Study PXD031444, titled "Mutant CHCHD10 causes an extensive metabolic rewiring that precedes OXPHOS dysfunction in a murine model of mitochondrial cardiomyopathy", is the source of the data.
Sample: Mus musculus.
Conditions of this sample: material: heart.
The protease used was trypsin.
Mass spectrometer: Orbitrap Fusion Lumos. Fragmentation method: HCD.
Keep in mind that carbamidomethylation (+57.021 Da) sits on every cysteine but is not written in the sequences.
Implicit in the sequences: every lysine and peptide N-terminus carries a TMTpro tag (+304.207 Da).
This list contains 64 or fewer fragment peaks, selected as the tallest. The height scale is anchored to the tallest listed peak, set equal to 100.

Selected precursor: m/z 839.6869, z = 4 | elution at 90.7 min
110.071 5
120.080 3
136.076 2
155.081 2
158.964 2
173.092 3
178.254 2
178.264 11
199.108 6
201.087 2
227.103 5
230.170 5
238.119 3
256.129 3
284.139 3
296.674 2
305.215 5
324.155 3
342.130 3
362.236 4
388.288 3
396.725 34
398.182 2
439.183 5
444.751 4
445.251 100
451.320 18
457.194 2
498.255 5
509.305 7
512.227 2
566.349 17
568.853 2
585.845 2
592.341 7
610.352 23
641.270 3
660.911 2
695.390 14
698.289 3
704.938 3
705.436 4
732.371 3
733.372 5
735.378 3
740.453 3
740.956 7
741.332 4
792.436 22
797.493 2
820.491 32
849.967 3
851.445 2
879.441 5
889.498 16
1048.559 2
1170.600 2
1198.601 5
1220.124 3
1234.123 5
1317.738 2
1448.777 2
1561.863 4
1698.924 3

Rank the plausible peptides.
GFTPIPGTIEMLHPWNNEGAPPEDK
Confidence: confident
Close rivals: none close

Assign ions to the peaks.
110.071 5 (imm. H)
120.080 3 (imm. F)
136.076 2 (?)
155.081 2 (internal PG)
158.964 2 (?)
173.092 3 (?)
178.254 2 (?)
178.264 11 (?)
199.108 6 (internal TP)
201.087 2 (?)
227.103 5 (internal PE)
230.170 5 (?)
238.119 3 (internal PGT-18)
256.129 3 (internal PGT)
284.139 3 (internal PW)
296.674 2 (?)
305.215 5 (cleaved tag)
324.155 3 (internal PPE)
342.130 3 (internal PED)
362.236 4 (b1)
388.288 3 (?)
396.725 34 (y4^2)
398.182 2 (internal PWN)
439.183 5 (internal PPED)
444.751 4 (?)
445.251 100 (y5^2)
451.320 18 (y1)
457.194 2 (?)
498.255 5 (internal PGTIE)
509.305 7 (b2)
512.227 2 (internal PWNN)
566.349 17 (y2)
568.853 2 (?)
585.845 2 (?)
592.341 7 (b3-18)
610.352 23 (b3)
641.270 3 (internal PWNNE)
660.911 2 (?)
695.390 14 (y3)
698.289 3 (internal PWNNEG)
704.938 3 (?)
705.436 4 (?)
732.371 3 (?)
733.372 5 (?)
735.378 3 (?)
740.453 3 (?)
740.956 7 (?)
741.332 4 (?)
792.436 22 (y4)
797.493 2 (?)
820.491 32 (b5)
849.967 3 (b13^2)
851.445 2 (?)
879.441 5 (?)
889.498 16 (y5)
1048.559 2 (b16^2)
1170.600 2 (?)
1198.601 5 (b19^2)
1220.124 3 (?)
1234.123 5 (b20^2)
1317.738 2 (b10)
1448.777 2 (b11)
1561.863 4 (b12)
1698.924 3 (b13)

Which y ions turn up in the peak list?
y1, y2, y3, y4 and y5.

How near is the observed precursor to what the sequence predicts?
theoretical_mz=839.6874; error=-0.6 ppm.

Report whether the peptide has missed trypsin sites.
Zero missed sites.

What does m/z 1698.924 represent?
The m/z 1698.924 peak is b13, meaning the first 13 residues (GFTPIPGTIEMLH), charge 1+.